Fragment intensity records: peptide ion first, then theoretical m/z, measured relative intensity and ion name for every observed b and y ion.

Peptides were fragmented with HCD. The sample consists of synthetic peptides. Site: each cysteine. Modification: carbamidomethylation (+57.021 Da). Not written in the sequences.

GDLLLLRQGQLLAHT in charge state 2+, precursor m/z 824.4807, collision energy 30
120.066=0.4 = y1
173.056=0.5 = b2
257.124=100.0 = y2
286.140=21.0 = b3
328.162=39.3 = y3
399.224=14.6 = b4
441.246=12.4 = y4
455.279=0.4 = b8^2+
483.790=0.4 = b9^2+
512.308=8.9 = b5
547.819=14.9 = b10^2+
554.330=5.5 = y5
568.830=2.0 = y10^2+
604.362=18.0 = b11^2+
625.372=5.4 = y11^2+
625.392=5.4 = b6
660.904=3.9 = b12^2+
681.914=2.0 = y12^2+
696.422=6.7 = b13^2+
738.456=27.9 = y13^2+
739.410=3.5 = y7
764.952=26.8 = b14^2+
781.493=8.7 = b7
867.468=2.6 = y8
909.552=4.0 = b8
966.573=2.7 = b9
1023.569=5.5 = y9
1094.632=12.4 = b10
1136.653=5.6 = y10
1207.716=15.3 = b11
1249.738=4.3 = y11
1320.800=27.7 = b12
1362.822=0.9 = y12
1391.837=68.7 = b13

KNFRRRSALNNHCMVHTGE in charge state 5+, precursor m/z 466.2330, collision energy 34
148.060=60.6 = y1
205.082=38.9 = y2
286.844=1.3 = b6^3+
306.130=17.2 = y3
377.228=1.5 = b9^3+
417.168=7.1 = y7^2+
429.762=1.8 = b6^2+
443.188=17.7 = y4
453.257=100.0 = b11^3+
485.697=1.8 = y8^2+
498.943=25.2 = b12^3+
542.257=13.0 = y5
552.287=16.9 = b13^3+
595.967=25.6 = b14^3+
622.360=11.5 = b10^2+
628.990=17.7 = b15^3+
673.297=8.8 = y6
679.382=27.4 = b11^2+
747.911=3.7 = b12^2+
833.328=5.3 = y7
893.447=1.9 = b14^2+

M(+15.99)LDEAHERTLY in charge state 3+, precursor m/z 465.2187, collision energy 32
182.081=70.6 = y1
261.127=5.8 = b2
295.165=7.5 = y2
376.154=2.6 = b3
396.213=7.6 = y3
409.711=68.6 = y6^2+
445.230=30.8 = y7^2+
505.196=3.1 = b4
550.245=8.7 = b9^2+
552.314=33.3 = y4
567.265=66.8 = y9^2+
576.233=5.1 = b5
606.788=2.7 = b10^2+
623.807=21.6 = y10^2+
681.357=100.0 = y5
818.416=43.0 = y6
889.453=18.5 = y7
1018.495=5.2 = y8

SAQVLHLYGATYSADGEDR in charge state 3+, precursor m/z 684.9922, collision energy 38
159.076=23.1 = b2
175.119=52.5 = y1
287.135=19.5 = b3
290.146=32.3 = y2
375.157=2.2 = y7^2+
386.203=17.3 = b4
419.188=2.7 = y3
476.210=100.0 = y4
499.287=10.8 = b5
591.237=45.7 = y5
636.346=32.7 = b6
662.274=44.9 = y6
749.306=81.5 = y7
749.430=23.3 = b7
834.387=1.0 = y15^2+
969.515=11.3 = b9
1040.552=11.2 = b10
1084.454=1.6 = y10
1141.476=4.9 = y11
1304.539=3.9 = y12
1417.623=2.7 = y13

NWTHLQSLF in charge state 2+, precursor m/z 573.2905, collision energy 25
166.086=100.0 = y1
279.170=17.2 = y2
301.130=5.8 = b2
366.202=5.7 = y3
390.693=5.1 = b6^2+
434.209=22.5 = b7^2+
490.751=6.2 = b8^2+
539.236=4.6 = b4
652.320=9.9 = b5
780.379=27.5 = b6
845.452=17.0 = y7
867.411=56.7 = b7
980.495=38.6 = b8

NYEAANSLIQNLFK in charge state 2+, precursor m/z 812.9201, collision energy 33
147.113=13.5 = y1
278.114=100.0 = b2
294.181=28.8 = y2
407.156=80.2 = b3
407.265=12.1 = y3
438.271=1.0 = y7^2+
478.193=22.1 = b4
521.308=31.8 = y4
549.230=8.5 = b5
649.367=41.6 = y5
663.273=1.6 = b6
750.305=2.9 = b7
762.451=39.2 = y6
863.389=0.6 = b8
875.535=19.2 = y7
962.567=30.4 = y8
976.473=1.0 = b9
1076.610=37.7 = y9
1147.647=35.4 = y10
1218.684=40.7 = y11
1347.727=25.5 = y12

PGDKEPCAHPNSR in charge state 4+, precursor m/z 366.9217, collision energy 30
155.081=4.8 = b2
175.119=7.0 = y1
199.605=2.0 = b4^2+
237.127=56.1 = y4^2+
262.151=13.6 = y2
264.127=8.3 = b5^2+
270.108=14.2 = b3
305.656=7.7 = y5^2+
313.480=9.5 = y8^3+
341.175=2.9 = y6^2+
376.194=48.0 = y3
392.668=1.2 = b7^2+
398.203=7.8 = b4
399.193=4.4 = y10^3+
421.190=20.7 = y7^2+
428.187=0.9 = b8^2+
456.542=7.4 = y12^3+
469.717=55.3 = y8^2+
473.247=100.0 = y4
496.716=2.6 = b9^2+
527.246=3.4 = b5
534.238=1.1 = y9^2+
598.285=3.1 = y10^2+
610.306=17.0 = y5
681.343=17.8 = y6
841.373=10.3 = y7
855.367=4.5 = b8
938.426=1.0 = y8

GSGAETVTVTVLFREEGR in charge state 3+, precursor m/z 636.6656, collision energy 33
145.061=8.8 = b2
175.119=45.6 = y1
202.082=7.9 = b3
232.140=19.0 = y2
273.119=25.5 = b4
361.183=12.1 = y3
553.801=16.2 = y9^2+
603.336=22.6 = y10^2+
653.859=91.4 = y11^2+
703.394=65.7 = y12^2+
753.917=100.0 = y13^2+
818.439=93.6 = y14^2+
853.957=24.4 = y15^2+
867.439=33.3 = b17^2+
882.468=35.7 = y16^2+
906.479=6.6 = y7

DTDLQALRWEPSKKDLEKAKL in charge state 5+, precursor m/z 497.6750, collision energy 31
132.102=19.1 = y1
217.082=30.9 = b2
260.197=6.1 = y2
331.234=3.5 = y3
332.109=3.6 = b3
351.231=8.3 = y6^2+
419.591=21.6 = y11^3+
472.792=4.0 = y8^2+
576.665=6.3 = y14^3+
580.356=4.3 = y10^2+
614.360=16.5 = y15^3+
628.882=43.8 = y11^2+
638.039=79.9 = y16^3+
680.725=100.0 = y17^3+
718.420=4.2 = y18^3+
756.762=3.1 = y19^3+
816.483=6.6 = y7